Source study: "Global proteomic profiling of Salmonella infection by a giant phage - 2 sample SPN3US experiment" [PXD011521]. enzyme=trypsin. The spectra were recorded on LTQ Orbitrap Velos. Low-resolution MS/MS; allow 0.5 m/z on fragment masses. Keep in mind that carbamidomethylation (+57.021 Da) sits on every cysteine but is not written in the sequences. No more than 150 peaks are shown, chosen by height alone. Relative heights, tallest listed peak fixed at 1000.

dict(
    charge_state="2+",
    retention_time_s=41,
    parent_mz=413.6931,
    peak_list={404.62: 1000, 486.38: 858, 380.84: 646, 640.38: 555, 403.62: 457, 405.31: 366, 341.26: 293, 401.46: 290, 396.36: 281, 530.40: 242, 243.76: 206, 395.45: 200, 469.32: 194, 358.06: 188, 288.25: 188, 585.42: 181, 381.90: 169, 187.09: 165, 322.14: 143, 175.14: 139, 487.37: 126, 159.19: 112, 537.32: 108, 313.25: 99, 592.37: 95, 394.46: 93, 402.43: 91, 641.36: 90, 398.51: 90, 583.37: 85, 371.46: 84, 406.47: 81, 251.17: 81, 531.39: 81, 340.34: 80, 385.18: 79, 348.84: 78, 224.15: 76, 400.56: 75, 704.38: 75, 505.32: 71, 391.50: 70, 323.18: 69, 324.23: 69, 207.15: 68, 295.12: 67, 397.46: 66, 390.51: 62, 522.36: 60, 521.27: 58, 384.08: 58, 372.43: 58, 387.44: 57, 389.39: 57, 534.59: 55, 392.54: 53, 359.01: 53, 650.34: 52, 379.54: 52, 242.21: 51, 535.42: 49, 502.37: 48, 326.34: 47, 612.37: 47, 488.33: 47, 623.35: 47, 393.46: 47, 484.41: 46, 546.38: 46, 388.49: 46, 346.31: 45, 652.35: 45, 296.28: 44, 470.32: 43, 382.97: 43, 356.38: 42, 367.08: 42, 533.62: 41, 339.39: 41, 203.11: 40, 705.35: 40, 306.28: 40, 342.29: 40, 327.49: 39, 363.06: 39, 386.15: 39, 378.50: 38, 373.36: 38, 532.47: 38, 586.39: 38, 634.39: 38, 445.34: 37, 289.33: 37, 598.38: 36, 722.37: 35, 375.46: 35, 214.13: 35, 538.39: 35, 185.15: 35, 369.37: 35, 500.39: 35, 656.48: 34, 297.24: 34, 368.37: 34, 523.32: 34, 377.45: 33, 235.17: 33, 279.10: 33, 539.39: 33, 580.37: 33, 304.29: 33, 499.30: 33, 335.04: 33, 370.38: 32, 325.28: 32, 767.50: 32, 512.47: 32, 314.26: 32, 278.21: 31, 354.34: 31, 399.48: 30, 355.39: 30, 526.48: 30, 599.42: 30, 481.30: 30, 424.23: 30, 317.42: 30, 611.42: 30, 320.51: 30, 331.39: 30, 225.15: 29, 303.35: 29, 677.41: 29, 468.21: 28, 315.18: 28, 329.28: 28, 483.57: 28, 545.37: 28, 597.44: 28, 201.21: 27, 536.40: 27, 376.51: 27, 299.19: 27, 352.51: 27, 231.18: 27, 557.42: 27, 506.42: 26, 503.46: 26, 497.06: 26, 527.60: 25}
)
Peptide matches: {"DAGNFFR": 0.99}
Formula: C37H51N11O11
Calculated monoisotopic mass: 825.3770 Da
Error: -6.4 ppm
Cleavages seen: 5 of 6
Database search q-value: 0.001
Precursor neutral mass: 825.372 Da
Order not fixed by the main ion series: D1-A2
Peaks accounted for:
ion	m/z
y1	175.14
y2	322.14
y3	469.32
y4	583.37
y5	640.38
b2	187.09
b4	358.06
b6	652.35
a2	159.19
prec-H2O 2+	404.62
b4 isotope	359.01
y3 isotope	470.32
y5 isotope	641.36